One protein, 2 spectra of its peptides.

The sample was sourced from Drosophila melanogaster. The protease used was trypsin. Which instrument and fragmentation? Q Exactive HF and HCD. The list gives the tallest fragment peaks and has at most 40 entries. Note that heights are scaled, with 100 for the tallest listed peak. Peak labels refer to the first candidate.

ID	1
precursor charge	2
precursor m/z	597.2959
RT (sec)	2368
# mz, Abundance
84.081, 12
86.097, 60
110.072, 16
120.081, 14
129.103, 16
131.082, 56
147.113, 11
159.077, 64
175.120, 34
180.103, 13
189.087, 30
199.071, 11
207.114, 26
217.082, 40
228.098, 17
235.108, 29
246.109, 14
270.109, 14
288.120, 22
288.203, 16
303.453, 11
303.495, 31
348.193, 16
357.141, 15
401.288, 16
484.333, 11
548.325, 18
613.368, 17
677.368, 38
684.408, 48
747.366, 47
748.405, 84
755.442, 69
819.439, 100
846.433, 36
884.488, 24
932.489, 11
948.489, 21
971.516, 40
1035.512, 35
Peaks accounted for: {"175.120": "y1 +R", "288.203": "y2 +L", "401.288": "y3 +I", "548.325": "y4 +M(+15.99)", "677.368": "y5 +E", "748.405": "y6 +A", "819.439": "y7 +A", "948.489": "y8 +E", "1035.512": "y9 +S", "159.077": "b2 +SA", "246.109": "b3 +S", "613.368": "y5-CH4SO", "684.408": "y6-CH4SO", "755.442": "y7-CH4SO", "884.488": "y8-CH4SO", "971.516": "y9-CH4SO", "228.098": "b3-H2O", "357.141": "b4-H2O", "131.082": "a2", "189.087": "internal-SE-CO", "199.071": "internal-SE-H2O", "217.082": "internal-SE", "270.109": "internal-ASE-H2O", "288.120": "internal-ASE", "86.097": "imm. L/I"}
Peptide: SASEAAEM(+15.99)ILR (99%)

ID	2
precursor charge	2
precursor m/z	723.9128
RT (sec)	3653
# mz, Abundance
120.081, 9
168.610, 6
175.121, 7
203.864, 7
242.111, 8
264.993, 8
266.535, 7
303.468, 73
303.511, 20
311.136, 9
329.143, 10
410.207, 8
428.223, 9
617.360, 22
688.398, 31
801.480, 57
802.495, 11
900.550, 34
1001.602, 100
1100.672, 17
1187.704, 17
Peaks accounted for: {"175.121": "y1 +R", "617.360": "y5", "688.398": "y6 +A", "801.480": "y7 +L", "900.550": "y8 +V", "1001.602": "y9 +T", "1100.672": "y10 +V", "1187.704": "y11 +S", "242.111": "b3-H2O", "329.143": "b4-H2O"}
Peptide: GTTSVTVLASELLR (99%)

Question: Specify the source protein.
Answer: T-complex protein 1 subunit beta (CCT2, Q9W392).

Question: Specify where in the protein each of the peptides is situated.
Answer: GTTSVTVLASELLR (98-111), SASEAAEMILR (506-516).

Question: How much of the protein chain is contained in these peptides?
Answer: 25 of 535 residues covered (5%).